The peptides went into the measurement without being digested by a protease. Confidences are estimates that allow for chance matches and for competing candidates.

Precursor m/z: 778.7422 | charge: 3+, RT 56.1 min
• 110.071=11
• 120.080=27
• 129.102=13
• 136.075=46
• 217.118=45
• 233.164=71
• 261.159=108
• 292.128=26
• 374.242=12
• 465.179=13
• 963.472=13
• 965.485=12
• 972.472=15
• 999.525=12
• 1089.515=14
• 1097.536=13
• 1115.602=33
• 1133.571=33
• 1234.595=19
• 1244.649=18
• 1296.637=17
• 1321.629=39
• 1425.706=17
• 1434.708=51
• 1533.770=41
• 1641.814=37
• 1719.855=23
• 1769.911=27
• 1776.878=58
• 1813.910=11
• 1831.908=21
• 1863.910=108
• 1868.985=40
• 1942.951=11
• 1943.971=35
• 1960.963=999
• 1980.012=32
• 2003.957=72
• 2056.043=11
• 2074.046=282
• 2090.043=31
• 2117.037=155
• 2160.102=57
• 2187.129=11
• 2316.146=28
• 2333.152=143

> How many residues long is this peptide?
Residue count: 19.

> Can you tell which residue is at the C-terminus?
Glutamate, written E.

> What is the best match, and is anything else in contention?
FLLPSGWVLSHMENYKKRE
Confidence in the match: 0.99

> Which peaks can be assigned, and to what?
1097.54 is y8, 1234.60 is y9, 1321.63 is y10, 1434.71 is y11, 1533.77 is y12, 1719.86 is y13, 1776.88 is y14, 1863.91 is y15, 1960.96 is y16, 2074.05 is y17, 261.16 is b2, 374.24 is b3, 2187.13 is b18, 1942.95 is y16-H2O, 972.47 is y16-NH3(2+), 2056.04 is y17-H2O, 233.16 is a2, 110.07 is imm. H, 120.08 is imm. F, 136.08 is imm. Y

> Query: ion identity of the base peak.
m/z 1960.963 is identified as y16, representing the last 16 residues (PSGWVLSHMENYKKRE), charge 1+.

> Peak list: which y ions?
y8, y9, y10, y11, y12, y13, y14, y15, y16 and y17.